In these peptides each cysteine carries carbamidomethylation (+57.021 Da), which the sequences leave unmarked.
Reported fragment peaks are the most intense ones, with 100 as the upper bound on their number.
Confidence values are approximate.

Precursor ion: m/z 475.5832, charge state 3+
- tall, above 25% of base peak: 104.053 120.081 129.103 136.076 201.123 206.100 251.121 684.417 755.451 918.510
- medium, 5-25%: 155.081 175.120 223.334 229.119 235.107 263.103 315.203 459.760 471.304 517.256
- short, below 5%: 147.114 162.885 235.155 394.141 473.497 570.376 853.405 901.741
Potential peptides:
- MFDLYANVRPAK, probability 99%
Modifications: none
Mass error: -0.3 ppm
Share of listed intensity explained: 87%
Bond coverage: 8 of 11
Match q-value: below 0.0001
Species: Nitrososphaera viennensis
Measured neutral mass: 1423.728 Da
Order taken from the database: M1-D3, P10-A11
Interpreted peaks: 251.12: a2, 104.05: immonium M, 755.45: y7, 136.08: immonium Y, 120.08: immonium F, 201.12: y2-NH3, 684.42: y6, 129.10: y1-H2O, 918.51: y8, 263.10: int(FD), 229.12: int(DL), 235.11: int(YA), 315.20: y3, 471.30: y4, 459.76: y8++, 570.38: y5, 147.11: y1, 394.14: b3

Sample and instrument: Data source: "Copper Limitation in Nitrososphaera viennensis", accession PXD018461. The sample originates from Nitrososphaera viennensis EN76. Experimental condition: strain: EN76; material: cells; treatment: copper limitation (TETA chelator); time: 13 days; extract: TRIzol protein extract. Proteins were proteolysed with trypsin. What were the spectra measured on? Q Exactive Plus. Charge deconvolution was applied to those fragments whose charge was readable.